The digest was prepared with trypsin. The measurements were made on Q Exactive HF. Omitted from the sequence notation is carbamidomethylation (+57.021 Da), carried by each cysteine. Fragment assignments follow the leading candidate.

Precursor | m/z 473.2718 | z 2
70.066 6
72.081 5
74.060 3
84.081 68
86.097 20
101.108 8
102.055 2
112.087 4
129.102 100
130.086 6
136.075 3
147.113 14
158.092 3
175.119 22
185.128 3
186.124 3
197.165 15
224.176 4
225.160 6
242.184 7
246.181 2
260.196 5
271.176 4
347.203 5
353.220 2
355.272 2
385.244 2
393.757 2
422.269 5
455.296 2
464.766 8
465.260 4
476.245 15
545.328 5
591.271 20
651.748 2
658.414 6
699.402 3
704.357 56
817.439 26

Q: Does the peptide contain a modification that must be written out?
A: No modifications to list.

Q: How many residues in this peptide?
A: It contains 8 residues.

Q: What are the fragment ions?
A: {"immonium T": 74.06, "immonium K-NH3": 84.08, "immonium L/I": 86.10, "a_1+": 101.11, "immonium E": 102.06, "immonium R-NH3": 112.09, "y_1-NH3+": 158.09, "y_1+": 175.12, "b_2-H2O+": 224.18, "b_2-NH3+": 225.16, "b_2+": 242.18, "y_3+": 347.20, "b_3+": 355.27, "y_4+": 476.25, "y_5+": 591.27, "y_6+": 704.36, "y_7+": 817.44}

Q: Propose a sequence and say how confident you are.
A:
* KLLDETAR (0.99)

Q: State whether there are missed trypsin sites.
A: 1 found, after K1.